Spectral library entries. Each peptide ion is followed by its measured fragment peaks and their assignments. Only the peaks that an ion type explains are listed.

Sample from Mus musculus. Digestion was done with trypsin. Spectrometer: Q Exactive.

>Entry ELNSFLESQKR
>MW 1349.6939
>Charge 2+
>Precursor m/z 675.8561
Peak m/z|Rel. Int.|Annotation
101.072|5|Q immonium
102.056|25|a1
120.081|32|F immonium
175.120|59|y1
202.082|21|NS internal
215.139|100|a2
225.124|27|b2-H2O
228.135|8|LN internal
243.135|32|b2
339.167|17|b3-H2O
349.151|8|NSF internal
426.198|9|b4-H2O
454.253|8|y7 2+
497.772|7|y8 2+
518.307|49|y4
554.791|9|y9 2+
629.333|8|y5-H2O
647.349|63|y5
666.851|18|parent-H2O 2+
760.431|82|y6
907.497|36|y7
994.527|35|y8
1108.581|34|y9
END
Certainty: firm